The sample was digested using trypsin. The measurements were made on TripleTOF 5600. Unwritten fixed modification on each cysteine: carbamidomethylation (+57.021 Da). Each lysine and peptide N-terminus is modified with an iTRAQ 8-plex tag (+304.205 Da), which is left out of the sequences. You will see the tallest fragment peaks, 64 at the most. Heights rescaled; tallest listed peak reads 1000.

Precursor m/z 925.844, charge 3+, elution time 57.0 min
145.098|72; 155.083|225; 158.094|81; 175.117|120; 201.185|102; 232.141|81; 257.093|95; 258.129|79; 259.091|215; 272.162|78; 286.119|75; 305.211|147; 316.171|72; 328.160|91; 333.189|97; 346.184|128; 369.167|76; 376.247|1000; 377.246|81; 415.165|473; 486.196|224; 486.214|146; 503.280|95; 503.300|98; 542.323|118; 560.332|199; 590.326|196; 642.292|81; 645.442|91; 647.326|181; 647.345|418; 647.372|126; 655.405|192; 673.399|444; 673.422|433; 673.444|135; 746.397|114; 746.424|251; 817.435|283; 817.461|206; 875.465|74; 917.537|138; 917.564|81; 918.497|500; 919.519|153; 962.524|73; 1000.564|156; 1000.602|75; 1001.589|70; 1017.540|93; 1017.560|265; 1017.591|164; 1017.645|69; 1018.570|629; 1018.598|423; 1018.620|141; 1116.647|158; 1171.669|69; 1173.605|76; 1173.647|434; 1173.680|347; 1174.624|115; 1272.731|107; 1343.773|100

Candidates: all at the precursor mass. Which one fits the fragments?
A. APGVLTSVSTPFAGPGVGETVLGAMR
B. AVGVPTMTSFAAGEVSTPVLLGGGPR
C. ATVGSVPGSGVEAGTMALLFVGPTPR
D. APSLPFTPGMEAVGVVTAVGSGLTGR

Choose D, APSLPFTPGMEAVGVVTAVGSGLTGR. b and y ions that find a matching peak: 4 for A, 2 for B, 2 for C and 19 for D.

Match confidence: very strong
Peak identities: 175.117 -> y1; 232.141 -> y2; 333.189 -> y3; 503.300 -> y5; 590.326 -> y6; 647.345 -> y7; 746.424 -> y8; 817.461 -> y9; 918.497 -> y10; 1017.560 -> y11; 1116.647 -> y12; 1173.647 -> y13; 1272.731 -> y14; 1343.773 -> y15; 376.247 -> b1; 560.332 -> b3; 673.422 -> b4; 917.537 -> b6; 1018.598 -> b7; 158.094 -> y1-NH3; 542.323 -> b3-H2O; 655.405 -> b4-H2O; 1000.564 -> b7-H2O; 155.083 -> internal PG; 272.162 -> internal VTA; 415.165 -> internal PGME; 305.211 -> tag ion